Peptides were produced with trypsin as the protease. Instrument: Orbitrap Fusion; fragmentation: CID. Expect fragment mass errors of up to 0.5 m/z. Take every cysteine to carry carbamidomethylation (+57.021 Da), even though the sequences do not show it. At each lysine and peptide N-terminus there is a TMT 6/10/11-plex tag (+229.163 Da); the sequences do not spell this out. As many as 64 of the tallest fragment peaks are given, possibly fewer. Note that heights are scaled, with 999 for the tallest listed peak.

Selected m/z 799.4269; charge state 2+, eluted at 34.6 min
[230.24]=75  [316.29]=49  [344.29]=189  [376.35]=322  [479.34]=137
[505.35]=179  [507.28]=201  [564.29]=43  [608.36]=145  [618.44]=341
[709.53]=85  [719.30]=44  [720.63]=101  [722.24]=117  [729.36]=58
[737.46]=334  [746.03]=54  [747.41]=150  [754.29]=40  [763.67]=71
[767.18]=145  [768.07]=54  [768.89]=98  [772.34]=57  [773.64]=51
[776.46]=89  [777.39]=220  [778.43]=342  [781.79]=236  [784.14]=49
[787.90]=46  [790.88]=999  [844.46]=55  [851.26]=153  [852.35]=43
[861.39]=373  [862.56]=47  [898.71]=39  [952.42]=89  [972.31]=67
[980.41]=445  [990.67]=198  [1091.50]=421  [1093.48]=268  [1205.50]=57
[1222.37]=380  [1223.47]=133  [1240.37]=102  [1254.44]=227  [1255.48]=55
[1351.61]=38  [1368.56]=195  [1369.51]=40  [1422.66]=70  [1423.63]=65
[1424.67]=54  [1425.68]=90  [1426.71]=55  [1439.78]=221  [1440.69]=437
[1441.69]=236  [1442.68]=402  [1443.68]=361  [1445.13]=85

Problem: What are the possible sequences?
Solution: NYTENELEK
Est. probability: 99%

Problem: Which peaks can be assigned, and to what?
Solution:
ion	m/z
a1	316.29
b1	344.29
y1	376.35
a2	479.34
y2	505.35
b2	507.28
b3	608.36
y3	618.44
b4-H2O	719.30
y4-H2O	729.36
b4	737.46
y4	747.41
precursor-H2O²⁺	790.88
y5-NH3	844.46
b5	851.26
b5 M+1	852.35
y5	861.39
y5 M+1	862.56
a6	952.42
b6	980.41
y6	990.67
y7	1091.50
b7	1093.48
b8-NH3	1205.50
b8	1222.37
b8 M+1	1223.47
y8	1254.44
y8 M+1	1255.48

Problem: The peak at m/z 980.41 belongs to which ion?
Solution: Identity of m/z 980.41: b6 - the first 6 residues (NYTENE), charge 1+.

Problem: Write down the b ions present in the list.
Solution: b1, b2, b3, b4, b5, b6, b7 and b8.

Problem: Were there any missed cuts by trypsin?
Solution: None.